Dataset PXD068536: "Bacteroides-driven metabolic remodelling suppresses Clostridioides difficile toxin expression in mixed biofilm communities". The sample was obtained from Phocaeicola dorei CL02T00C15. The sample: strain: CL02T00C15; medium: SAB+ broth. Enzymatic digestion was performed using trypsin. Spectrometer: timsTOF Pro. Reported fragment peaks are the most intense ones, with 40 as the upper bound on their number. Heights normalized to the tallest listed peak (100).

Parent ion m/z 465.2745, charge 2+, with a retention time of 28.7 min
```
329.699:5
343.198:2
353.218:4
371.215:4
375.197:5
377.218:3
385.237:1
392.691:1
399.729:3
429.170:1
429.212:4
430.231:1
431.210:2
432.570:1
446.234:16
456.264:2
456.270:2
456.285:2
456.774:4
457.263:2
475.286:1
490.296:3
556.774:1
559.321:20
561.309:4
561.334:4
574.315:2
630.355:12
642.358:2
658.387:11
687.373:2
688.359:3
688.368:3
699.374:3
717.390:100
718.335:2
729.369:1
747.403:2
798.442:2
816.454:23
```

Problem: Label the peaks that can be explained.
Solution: 717.390 y7, 816.454 y8, 559.321 y5, 446.234 y4, 630.355 y6, 375.197 y3, 429.212 y4-NH3, 353.218 b4-H2O, 699.374 y7-H2O, 399.729 y8-H2O^2+, 456.270 parent-H2O^2+, 343.198 internal-SAIA, 798.442 y8-H2O

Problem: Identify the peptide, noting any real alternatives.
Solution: IVSAIAEAR 99%